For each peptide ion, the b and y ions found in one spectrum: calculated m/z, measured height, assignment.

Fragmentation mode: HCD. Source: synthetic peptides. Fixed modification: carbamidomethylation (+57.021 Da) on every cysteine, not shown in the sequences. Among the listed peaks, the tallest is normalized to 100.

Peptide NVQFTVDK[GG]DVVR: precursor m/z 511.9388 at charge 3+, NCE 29
175.119	32 [y_1]
214.119	39 [b_2]
274.187	24 [y_2]
342.177	18 [b_3]
365.714	11 [y_5^2+]
373.256	31 [y_3]
423.227	17 [y_6^2+]
472.762	33 [y_7^2+]
488.283	56 [y_4]
523.285	28 [y_8^2+]
590.293	8 [b_5]
596.820	35 [y_9^2+]
660.849	10 [y_10^2+]
680.349	12 [b_11^2+]
710.383	10 [y_11^2+]
730.421	36 [y_5]
845.448	100 [y_6]
944.516	41 [y_7]
1045.564	46 [y_8]
1192.632	8 [y_9]

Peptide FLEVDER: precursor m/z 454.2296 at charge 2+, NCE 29
175.119	7 [y_1]
261.160	20 [b_2]
304.162	45 [y_2]
380.695	1 [y_6^2+]
390.202	4 [b_3]
419.188	9 [y_3]
518.257	21 [y_4]
647.299	100 [y_5]
760.384	23 [y_6]

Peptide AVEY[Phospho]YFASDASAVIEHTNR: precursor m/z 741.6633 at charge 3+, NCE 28
171.113	61 [b_2]
175.119	9 [y_1]
300.155	16 [b_3]
390.210	11 [y_3]
527.268	19 [y_4]
543.185	16 [b_4]
549.289	17 [y_10^2+]
650.318	89 [y_12^2+]
656.311	48 [y_5]
685.837	87 [y_13^2+]
759.371	100 [y_14^2+]
769.395	77 [y_6]
840.902	72 [y_15^2+]
868.464	36 [y_7]
939.501	27 [y_8]
962.417	42 [y_16^2+]
1026.533	35 [y_9]
1026.939	45 [y_17^2+]
1212.597	12 [y_11]
1299.629	19 [y_12]
1370.666	11 [y_13]

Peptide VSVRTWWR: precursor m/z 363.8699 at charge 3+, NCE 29
175.119	11 [y_1]
187.108	4 [b_2]
361.198	3 [y_2]
402.717	2 [y_5^2+]
452.251	15 [y_6^2+]
495.767	100 [y_7^2+]
547.278	3 [y_3]
648.325	9 [y_4]

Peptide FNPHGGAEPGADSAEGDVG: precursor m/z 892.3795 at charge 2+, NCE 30
175.108	8 [y_2]
290.135	2 [y_3]
347.156	2 [y_4]
359.171	5 [b_3]
476.199	4 [y_5]
482.717	3 [b_10^2+]
496.230	6 [b_4]
518.236	8 [b_11^2+]
553.252	5 [b_5]
575.749	11 [b_12^2+]
619.265	15 [b_13^2+]
634.268	2 [y_7]
654.784	14 [b_14^2+]
681.310	17 [b_7]
713.297	2 [y_16^2+]
719.305	15 [b_15^2+]
747.816	4 [b_16^2+]
805.329	29 [b_17^2+]
810.353	100 [b_8]
854.864	4 [b_18^2+]
907.406	3 [b_9]
964.427	7 [b_10]
974.406	19 [y_11]
1035.464	17 [b_11]
1150.491	15 [b_12]
1237.523	9 [b_13]
1308.560	10 [b_14]
1437.603	4 [b_15]
1609.651	4 [b_17]

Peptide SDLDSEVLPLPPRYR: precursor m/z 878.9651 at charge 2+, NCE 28
175.119	11 [y_1]
316.150	3 [b_3]
431.177	3 [b_4]
449.767	7 [y_7^2+]
506.309	6 [y_8^2+]
555.843	8 [y_9^2+]
620.364	3 [y_10^2+]
647.252	5 [b_6]
663.880	97 [y_11^2+]
688.389	13 [y_5]
721.394	4 [y_12^2+]
746.320	10 [b_7]
777.936	100 [y_13^2+]
859.404	4 [b_8]
898.526	21 [y_7]
1011.610	4 [y_8]
1110.678	2 [y_9]
1582.811	4 [b_14]

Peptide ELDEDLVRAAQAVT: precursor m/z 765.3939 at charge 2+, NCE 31
120.066	31 [y_1]
219.134	52 [y_2]
243.134	49 [b_2]
290.171	6 [y_3]
358.161	30 [b_3]
418.230	6 [y_4]
485.746	8 [b_8^2+]
487.203	14 [b_4]
521.264	31 [b_9^2+]
556.783	36 [b_10^2+]
602.230	24 [b_5]
620.812	80 [b_11^2+]
656.331	66 [b_12^2+]
715.314	17 [b_6]
716.405	57 [y_7]
814.383	10 [b_7]
815.473	39 [y_8]
928.557	20 [y_9]
970.484	30 [b_8]
1041.521	28 [b_9]
1043.584	28 [y_10]
1112.558	81 [b_10]
1172.627	17 [y_11]
1240.617	56 [b_11]
1287.654	36 [y_12]
1311.654	100 [b_12]
1410.722	6 [b_13]

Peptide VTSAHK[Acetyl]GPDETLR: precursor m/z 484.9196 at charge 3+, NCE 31
175.119	12 [y_1]
201.123	20 [b_2]
288.203	3 [y_2]
365.690	6 [y_6^2+]
389.251	10 [y_3]
479.254	5 [y_8^2+]
518.293	24 [y_4]
547.783	66 [y_9^2+]
583.302	16 [y_10^2+]
626.818	70 [y_11^2+]
633.320	10 [y_5]
677.341	100 [y_12^2+]
723.378	3 [b_7]
730.373	23 [y_6]
787.394	96 [y_7]
957.500	52 [y_8]
1094.559	5 [y_9]

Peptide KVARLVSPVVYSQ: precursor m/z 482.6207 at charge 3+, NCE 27
147.076	57 [y_1]
234.108	56 [y_2]
377.750	3 [b_7^2+]
397.172	7 [y_3]
426.277	12 [b_8^2+]
475.811	67 [b_9^2+]
525.345	100 [b_10^2+]
606.877	27 [b_11^2+]
650.393	10 [b_12^2+]
667.461	5 [b_6]
754.493	4 [b_7]
950.615	18 [b_9]
1049.683	19 [b_10]

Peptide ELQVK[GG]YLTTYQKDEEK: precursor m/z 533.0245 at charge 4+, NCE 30
147.113	22 [y_1]
203.103	5 [y_3^2+]
276.155	13 [y_2]
371.193	13 [b_3]
405.198	6 [y_3]
520.225	8 [y_4]
520.748	26 [y_8^2+]
553.946	22 [y_12^3+]
571.272	100 [y_9^2+]
586.968	9 [y_13^3+]
627.814	54 [y_10^2+]
648.320	16 [y_5]
677.356	4 [b_10^2+]
709.346	61 [y_11^2+]
741.385	5 [b_11^2+]
776.378	14 [y_6]
939.442	21 [y_7]
1040.490	8 [y_8]
1141.537	10 [y_9]

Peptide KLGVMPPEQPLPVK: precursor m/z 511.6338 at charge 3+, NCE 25
147.113	5 [y_1]
242.186	2 [b_2]
277.189	19 [y_5^2+]
313.688	16 [b_6^2+]
343.234	32 [y_3]
362.215	9 [b_7^2+]
398.276	16 [b_4]
426.736	10 [b_8^2+]
454.266	4 [y_8^2+]
456.318	4 [y_4]
490.765	7 [b_9^2+]
502.792	47 [y_9^2+]
529.317	99 [b_5]
539.292	1 [b_10^2+]
553.371	100 [y_5]
568.313	3 [y_10^2+]
626.369	26 [b_6]
681.429	12 [y_6]
810.472	12 [y_7]
852.465	34 [b_8]
907.525	26 [y_8]
980.523	9 [b_9]
1004.578	4 [y_9]

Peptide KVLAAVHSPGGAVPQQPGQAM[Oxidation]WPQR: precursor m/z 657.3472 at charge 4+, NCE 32
175.119	8 [y_1]
200.619	1 [y_3^2+]
228.171	4 [b_2]
303.178	3 [y_2]
341.255	2 [b_3]
360.232	1 [b_7^2+]
400.230	39 [y_3]
403.748	4 [b_8^2+]
412.292	2 [b_4]
428.919	1 [b_14^3+]
466.724	1 [y_7^2+]
483.329	3 [b_5]
509.296	11 [b_11^2+]
514.291	2 [b_16^3+]
543.761	90 [y_9^2+]
544.814	97 [b_12^2+]
582.397	6 [b_6]
586.310	20 [y_4]
594.348	100 [b_13^2+]
607.790	1 [y_10^2+]
642.875	5 [b_14^2+]
706.904	11 [b_15^2+]
719.456	9 [b_7]
720.346	3 [y_12^2+]
733.345	15 [y_5]
770.933	9 [b_16^2+]
804.382	23 [y_6]
805.399	10 [y_14^2+]
806.488	15 [b_8]
932.441	8 [y_7]
989.462	15 [y_8]
1017.584	2 [b_11]
1086.515	80 [y_9]
1187.690	40 [b_13]
1214.573	4 [y_10]
1412.801	2 [b_15]
1540.859	1 [b_16]

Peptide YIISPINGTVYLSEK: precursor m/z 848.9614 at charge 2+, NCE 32
147.113	4 [y_1]
276.155	3 [y_2]
277.155	100 [b_2]
363.187	17 [y_3]
390.239	13 [b_3]
420.229	2 [y_7^2+]
476.271	11 [y_4]
477.271	10 [b_4]
574.324	1 [b_5]
610.830	33 [y_11^2+]
639.335	29 [y_5]
654.346	11 [y_12^2+]
738.403	11 [y_6]
839.451	6 [y_7]
858.472	4 [b_8]
896.472	21 [y_8]
1010.515	40 [y_9]
1058.588	1 [b_10]
1123.599	11 [y_10]
1220.652	54 [y_11]
1221.651	11 [b_11]
1307.684	37 [y_12]
1420.768	16 [y_13]
1421.767	4 [b_13]

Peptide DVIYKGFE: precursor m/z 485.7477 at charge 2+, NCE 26
148.060	8 [y_1]
215.103	52 [b_2]
328.187	7 [b_3]
352.150	1 [y_3]
378.700	22 [y_6^2+]
480.245	20 [y_4]
643.309	62 [y_5]
676.366	1 [b_6]
756.393	100 [y_6]
823.435	2 [b_7]